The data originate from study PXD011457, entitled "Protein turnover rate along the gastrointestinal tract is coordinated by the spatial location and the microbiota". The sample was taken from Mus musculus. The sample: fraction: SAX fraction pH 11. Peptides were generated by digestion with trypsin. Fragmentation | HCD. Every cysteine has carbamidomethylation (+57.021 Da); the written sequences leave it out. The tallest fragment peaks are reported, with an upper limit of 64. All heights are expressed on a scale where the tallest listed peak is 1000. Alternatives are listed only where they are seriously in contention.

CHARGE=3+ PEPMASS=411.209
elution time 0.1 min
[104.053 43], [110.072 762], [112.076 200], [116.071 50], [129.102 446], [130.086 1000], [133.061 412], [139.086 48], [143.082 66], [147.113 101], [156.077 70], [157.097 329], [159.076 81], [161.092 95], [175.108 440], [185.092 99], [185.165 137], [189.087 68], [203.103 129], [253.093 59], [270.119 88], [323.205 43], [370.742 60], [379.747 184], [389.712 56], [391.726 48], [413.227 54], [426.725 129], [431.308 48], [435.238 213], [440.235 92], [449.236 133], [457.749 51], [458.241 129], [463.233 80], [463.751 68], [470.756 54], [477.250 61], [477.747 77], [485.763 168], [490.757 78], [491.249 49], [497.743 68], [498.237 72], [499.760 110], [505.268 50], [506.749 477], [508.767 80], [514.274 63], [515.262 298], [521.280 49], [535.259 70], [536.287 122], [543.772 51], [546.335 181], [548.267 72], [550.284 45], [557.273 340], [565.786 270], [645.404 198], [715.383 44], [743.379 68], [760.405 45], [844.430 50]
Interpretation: TTSTTRRGTHN
Probability correct: 90%
Modifications: none
Chemical formula: C47H82N20O19
Intensity explained: 38%
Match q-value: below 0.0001
Annotated peaks: 133.061 (y1); 270.119 (y2); 515.262 (y9 2+); 565.786 (y10 2+); 203.103 (b2); 550.284 (b10 2+); 253.093 (y2-NH3); 463.233 (y8-NH3 2+); 506.749 (y9-NH3 2+); 557.273 (y10-NH3 2+); 185.092 (b2-H2O); 844.430 (b8-NH3); 175.108 (a2); 110.072 (imm(H))